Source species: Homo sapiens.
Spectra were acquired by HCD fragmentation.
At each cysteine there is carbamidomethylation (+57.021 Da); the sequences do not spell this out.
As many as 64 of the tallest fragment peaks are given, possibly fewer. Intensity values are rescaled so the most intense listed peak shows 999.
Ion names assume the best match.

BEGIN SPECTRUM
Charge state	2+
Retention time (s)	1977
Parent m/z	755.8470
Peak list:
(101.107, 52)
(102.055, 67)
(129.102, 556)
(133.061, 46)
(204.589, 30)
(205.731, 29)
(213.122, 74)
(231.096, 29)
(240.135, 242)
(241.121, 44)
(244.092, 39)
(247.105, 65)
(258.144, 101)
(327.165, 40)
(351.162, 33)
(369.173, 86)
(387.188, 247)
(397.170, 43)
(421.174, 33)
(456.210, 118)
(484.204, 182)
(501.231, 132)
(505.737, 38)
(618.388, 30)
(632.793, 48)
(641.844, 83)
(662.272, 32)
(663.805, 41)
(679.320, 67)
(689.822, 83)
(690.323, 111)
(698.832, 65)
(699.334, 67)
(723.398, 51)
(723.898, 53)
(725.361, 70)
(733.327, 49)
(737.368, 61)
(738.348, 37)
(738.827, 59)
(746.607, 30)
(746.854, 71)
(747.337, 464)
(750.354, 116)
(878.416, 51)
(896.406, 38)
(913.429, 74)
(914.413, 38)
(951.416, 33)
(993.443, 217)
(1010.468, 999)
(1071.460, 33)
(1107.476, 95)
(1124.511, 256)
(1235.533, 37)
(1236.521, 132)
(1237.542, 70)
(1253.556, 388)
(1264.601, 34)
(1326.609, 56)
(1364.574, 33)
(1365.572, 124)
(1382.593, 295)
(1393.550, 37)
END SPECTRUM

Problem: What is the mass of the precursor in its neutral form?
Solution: Using (m/z − 1.00728) × 2, the mass is 1509.679 Da.

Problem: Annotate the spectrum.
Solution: 101.107: a1; 102.055: Imm-E; 133.061: y1; 240.135: b2-18; 241.121: b2-17; 244.092: EN internal; 247.105: y2; 258.144: b2; 369.173: b3-18; 387.188: b3; 484.204: b4-17; 501.231: b4; 505.737: y8(2+); 679.320: y5; 689.822: b11(2+); 690.323: b11(2+) isotope; 733.327: y6-17; 746.854: precursor-18(2+); 747.337: precursor-17(2+); 750.354: y6; 993.443: y8-17; 1010.468: y8; 1107.476: y9-17; 1124.511: y9; 1235.533: y10-18; 1236.521: y10-17; 1253.556: y10; 1264.601: b10; 1364.574: y11-18; 1365.572: y11-17; 1382.593: y11

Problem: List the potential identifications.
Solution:
1. KEENPYARFENN (0.99)

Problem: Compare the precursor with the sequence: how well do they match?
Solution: Error in ppm: -3.6 (calculated m/z 755.8497).

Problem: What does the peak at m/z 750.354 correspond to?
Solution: m/z 750.354 = y6; the last 6 residues (ARFENN), charge 1+.

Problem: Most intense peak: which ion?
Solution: m/z 1010.468 represents y8, namely the last 8 residues (PYARFENN), charge 1+.